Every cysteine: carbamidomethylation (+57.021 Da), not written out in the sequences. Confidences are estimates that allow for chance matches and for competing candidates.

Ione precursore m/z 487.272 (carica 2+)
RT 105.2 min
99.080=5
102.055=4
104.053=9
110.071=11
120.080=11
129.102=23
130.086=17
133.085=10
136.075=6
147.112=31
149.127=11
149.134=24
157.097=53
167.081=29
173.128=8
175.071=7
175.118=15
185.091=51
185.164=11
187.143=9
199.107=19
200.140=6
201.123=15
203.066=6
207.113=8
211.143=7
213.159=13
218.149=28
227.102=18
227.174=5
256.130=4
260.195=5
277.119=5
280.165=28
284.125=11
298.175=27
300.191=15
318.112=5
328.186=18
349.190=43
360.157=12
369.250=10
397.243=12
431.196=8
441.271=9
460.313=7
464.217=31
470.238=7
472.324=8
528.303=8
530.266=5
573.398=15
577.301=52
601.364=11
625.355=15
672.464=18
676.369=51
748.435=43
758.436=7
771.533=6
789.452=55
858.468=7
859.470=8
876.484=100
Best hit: PSLVLDMAK
Probability: 99%
Other possibilities: n/a
PTMs: none; Chemical formula: C43H76N10O13S; Matched intensity: 69%; Cleavages seen: 8 of 8; Source protein: Retinol-binding protein 3 (RBP3, P10745); Location: 25-33; Organism: Homo sapiens; Precursor neutral mass: 972.529 Da; Cleavage: one end was not made by the enzyme; Order taken from the database: none
Peaks accounted for: 876.484 = y8 | 789.452 = y7 | 157.097 = a2 | 577.301 = y5 | 185.091 = b2 | 676.369 = y6 | 349.190 = y3 | 147.112 = y1 | 464.217 = y4 | 167.081 = b2-H2O | 280.165 = b3-H2O | 218.149 = y2 | 298.175 = b3 | 129.102 = y1-H2O | 328.186 = VLD internal | 130.086 = y1-NH3 | 201.123 = y2-NH3 | 300.191 = SLV internal | 625.355 = b6 | 213.159 = LV internal | 397.243 = b4 | 360.157 = LDM internal | 185.164 = LV-CO internal | 369.250 = a4 | 441.271 = LVLD internal | 104.053 = Imm-M | 431.196 = LDMA internal | 858.468 = y8-H2O | 200.140 = y2-H2O | 318.112 = DMA internal

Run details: In terms of species, the sample is from Homo sapiens. Conditions of this sample: material: retinal pigment epithelium, organelle-enriched fraction; clinical group: early AMD (Minnesota Grading System stage 2). For digestion, trypsin was used. The peptides were measured on Orbitrap Fusion Lumos.